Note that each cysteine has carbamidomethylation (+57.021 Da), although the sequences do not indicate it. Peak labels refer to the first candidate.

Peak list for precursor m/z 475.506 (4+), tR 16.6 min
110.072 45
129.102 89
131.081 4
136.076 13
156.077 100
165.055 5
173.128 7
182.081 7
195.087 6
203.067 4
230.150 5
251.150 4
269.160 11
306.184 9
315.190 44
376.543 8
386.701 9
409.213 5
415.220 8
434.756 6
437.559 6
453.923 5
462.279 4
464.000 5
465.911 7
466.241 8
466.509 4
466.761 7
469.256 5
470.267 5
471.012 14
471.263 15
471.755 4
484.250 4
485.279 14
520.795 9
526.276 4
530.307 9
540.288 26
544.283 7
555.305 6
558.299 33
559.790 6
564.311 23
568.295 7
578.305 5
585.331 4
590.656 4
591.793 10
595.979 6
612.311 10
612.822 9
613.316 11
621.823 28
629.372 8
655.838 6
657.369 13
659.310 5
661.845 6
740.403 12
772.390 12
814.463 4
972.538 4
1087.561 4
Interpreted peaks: 156.08 y1 +H; 269.16 y2 +L; 612.31 y6; 740.40 y7 +K; 434.76 y8(2+) +K; 485.28 y9(2+) +T; 520.80 y10(2+) +A; 564.31 y11(2+) +S; 376.54 y11(3+); 621.82 y12(2+) +D; 595.98 y18(3+); 471.26 b5; 558.30 b6 +S; 657.37 b7 +V; 772.39 b8 +D; 386.70 b8(2+); 544.28 b17(3+); 251.15 y2-18; 555.31 y11-18(2+); 612.82 y12-18(2+); 613.32 y12-17(2+); 540.29 b6-18; 530.31 a6; 629.37 a7; 203.07 internal DS; 230.15 internal TK; 110.07 imm(H)
Candidates, best first:
#1 LGRGSSVDSATKKGNTALH (99%)
Chemical formula: C78H135N27O28
Protein: Ankyrin-2 (ANK2, Q01484)
Position in protein: 84-102
Protein's organism: Homo sapiens
Neutral mass: 1897.995 Da
Specificity: one end was not made by the enzyme
Order not fixed by the main ion series: G2-S5, G14-A17

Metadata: Taxonomy: Homo sapiens. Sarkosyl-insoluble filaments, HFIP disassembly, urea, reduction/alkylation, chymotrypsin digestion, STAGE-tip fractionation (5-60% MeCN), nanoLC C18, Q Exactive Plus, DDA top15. Recorded for this sample: material: prefrontal cortex, sarkosyl-insoluble filament extract; clinical group: FTLD-TDP type C; extract: sarkosyl-insoluble, chymotrypsin digest; fraction: 4. For digestion, chymotrypsin was used. The instrument in this experiment was Q Exactive Plus; ions were fragmented by HCD.